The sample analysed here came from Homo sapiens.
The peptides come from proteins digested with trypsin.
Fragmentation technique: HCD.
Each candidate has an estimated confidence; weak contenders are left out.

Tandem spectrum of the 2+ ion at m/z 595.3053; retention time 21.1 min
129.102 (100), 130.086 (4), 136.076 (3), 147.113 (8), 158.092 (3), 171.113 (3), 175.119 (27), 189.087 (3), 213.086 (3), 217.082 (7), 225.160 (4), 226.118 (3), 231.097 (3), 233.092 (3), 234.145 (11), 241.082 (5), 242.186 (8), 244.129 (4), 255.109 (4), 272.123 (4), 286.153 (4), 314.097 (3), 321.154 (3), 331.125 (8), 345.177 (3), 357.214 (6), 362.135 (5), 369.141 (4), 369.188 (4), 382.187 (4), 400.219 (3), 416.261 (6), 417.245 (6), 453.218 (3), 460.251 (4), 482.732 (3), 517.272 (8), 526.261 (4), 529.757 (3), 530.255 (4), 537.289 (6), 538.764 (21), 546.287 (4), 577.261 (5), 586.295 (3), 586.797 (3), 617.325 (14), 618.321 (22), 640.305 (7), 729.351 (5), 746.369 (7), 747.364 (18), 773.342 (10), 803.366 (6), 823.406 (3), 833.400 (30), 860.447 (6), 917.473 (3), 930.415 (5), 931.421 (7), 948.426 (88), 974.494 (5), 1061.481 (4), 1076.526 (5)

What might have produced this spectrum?
LKDSEAELQ[+0.9840]R [99%]

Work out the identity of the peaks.
y1-NH3	158.092
y1	175.119
SE-CO internal	189.087
SE internal	217.082
b2-NH3	225.160
b2	242.186
KD internal	244.129
y2-H2O	286.153
b3	357.214
y3-NH3	400.219
y3	417.245
y9-H2O^2	529.757
y9-NH3^2	530.255
y9^2	538.764
y4	546.287
parent-NH3^2	586.797
y5	617.325
y6	746.369
y7	833.400
y8-H2O	930.415
y8	948.426
y9	1076.526

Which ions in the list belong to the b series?
b2 and b3.

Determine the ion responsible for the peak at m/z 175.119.
That's y1 at m/z 175.119, in other words the last residue (R), charge 1+.

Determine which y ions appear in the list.
y1, y3, y4, y5, y6, y7, y8 and y9.